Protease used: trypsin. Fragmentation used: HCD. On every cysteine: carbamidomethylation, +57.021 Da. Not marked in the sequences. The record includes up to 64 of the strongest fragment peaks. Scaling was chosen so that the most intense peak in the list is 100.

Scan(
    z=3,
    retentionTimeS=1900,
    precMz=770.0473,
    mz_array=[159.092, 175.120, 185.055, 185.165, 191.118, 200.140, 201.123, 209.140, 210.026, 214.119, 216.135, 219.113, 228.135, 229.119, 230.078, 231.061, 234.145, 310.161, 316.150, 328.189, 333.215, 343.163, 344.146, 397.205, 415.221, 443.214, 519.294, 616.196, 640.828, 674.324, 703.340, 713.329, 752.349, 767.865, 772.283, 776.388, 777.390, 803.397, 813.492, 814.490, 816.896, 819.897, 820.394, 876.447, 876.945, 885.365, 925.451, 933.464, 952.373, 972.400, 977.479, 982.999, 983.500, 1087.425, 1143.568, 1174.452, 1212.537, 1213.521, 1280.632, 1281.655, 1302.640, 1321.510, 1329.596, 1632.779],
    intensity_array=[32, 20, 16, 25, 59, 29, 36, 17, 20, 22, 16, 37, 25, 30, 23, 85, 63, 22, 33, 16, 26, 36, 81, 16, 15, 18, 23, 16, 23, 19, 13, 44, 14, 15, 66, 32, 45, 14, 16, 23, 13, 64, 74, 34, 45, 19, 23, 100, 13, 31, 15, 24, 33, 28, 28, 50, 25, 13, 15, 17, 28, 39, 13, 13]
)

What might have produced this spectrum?
1) N[Deamidated]DLVNLSGVDHGHLTSEWVSK (probable)

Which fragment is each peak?
159.092 [immonium W] | 216.135 [y2-H2O+] | 231.061 [b2+] | 234.145 [y2+] | 316.150 [a3+] | 328.189 [internal DLV] | 333.215 [y3+] | 344.146 [b3+] | 415.221 [a4+] | 443.214 [b4+] | 519.294 [y4+] | 640.828 [y11++] | 767.865 [y14-NH3++] | 776.388 [y14++] | 819.897 [y15++] | 820.394 [y15++ isotope] | 876.447 [y16++] | 876.945 [y16++ isotope] | 933.464 [y17++] | 982.999 [y18++] | 983.500 [y18++ isotope] | 1143.568 [y10+] | 1280.632 [y11+]

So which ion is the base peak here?
That peak, m/z 933.464, is y17++: the last 17 residues (NLSGVDHGHLTSEWVSK), charge 2+.